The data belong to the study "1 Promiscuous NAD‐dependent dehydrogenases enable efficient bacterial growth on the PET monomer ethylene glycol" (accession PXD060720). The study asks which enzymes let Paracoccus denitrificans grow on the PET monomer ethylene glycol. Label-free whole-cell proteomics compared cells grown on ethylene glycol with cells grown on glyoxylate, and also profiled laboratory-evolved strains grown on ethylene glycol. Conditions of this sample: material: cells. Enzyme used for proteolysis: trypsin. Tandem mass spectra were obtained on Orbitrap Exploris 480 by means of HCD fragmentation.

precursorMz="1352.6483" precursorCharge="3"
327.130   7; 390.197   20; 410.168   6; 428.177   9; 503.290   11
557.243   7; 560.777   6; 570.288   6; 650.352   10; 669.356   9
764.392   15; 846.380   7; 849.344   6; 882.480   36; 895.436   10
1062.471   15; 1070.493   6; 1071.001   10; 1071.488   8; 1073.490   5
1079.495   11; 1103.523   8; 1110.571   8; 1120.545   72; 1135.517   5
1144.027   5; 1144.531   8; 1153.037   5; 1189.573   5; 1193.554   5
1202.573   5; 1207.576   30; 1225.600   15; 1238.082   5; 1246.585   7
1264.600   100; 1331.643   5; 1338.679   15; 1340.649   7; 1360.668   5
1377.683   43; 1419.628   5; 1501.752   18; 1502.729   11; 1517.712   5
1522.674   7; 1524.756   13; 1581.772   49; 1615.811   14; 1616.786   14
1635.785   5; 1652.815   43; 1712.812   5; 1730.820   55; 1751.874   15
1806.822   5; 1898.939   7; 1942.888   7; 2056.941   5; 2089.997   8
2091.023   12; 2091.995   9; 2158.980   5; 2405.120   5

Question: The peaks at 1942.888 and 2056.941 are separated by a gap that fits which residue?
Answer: Observed 114.053, residue mass 114.043, matched to asparagine (N).

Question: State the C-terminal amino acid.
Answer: Lysine [K].

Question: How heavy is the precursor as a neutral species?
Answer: 4054.923 Da, i.e. (m/z − 1.00728) × 3.

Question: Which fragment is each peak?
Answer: 390.197 = y4; 650.352 = y6; 764.392 = y7; 895.436 = y8; 1120.545 = y10; 560.777 = y10++; 1207.576 = y11; 1264.600 = y12; 1377.683 = y13; 1524.756 = y14; 1581.772 = y15; 1652.815 = y16; 1751.874 = y17; 1898.939 = y18; 570.288 = b6; 669.356 = b7; 882.480 = b9; 1110.571 = b11; 1225.600 = b12; 1338.679 = b13; 1501.752 = b14; 1730.820 = b16; 1942.888 = b18; 2056.941 = b19; 1079.495 = b20++; 1153.037 = b21++; 1202.573 = b22++; 1238.082 = b23++; 1103.523 = y10-NH3; 1189.573 = y11-H2O; 1246.585 = y12-H2O; 1360.668 = y13-NH3; 1635.785 = y16-NH3; 1712.812 = b16-H2O; 1070.493 = b20-H2O++; 1144.027 = b21-H2O++; 1144.531 = b21-NH3++; 1193.554 = b22-H2O++; 327.130 = internal NDP; 428.177 = internal PDNT; 1071.001 = b20-H2O++ isotope

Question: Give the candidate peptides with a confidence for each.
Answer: GGVVEQVGRPMDLYNDPDNTFVAGFIGSPQMNFLDAGK
Chance of being right: 99%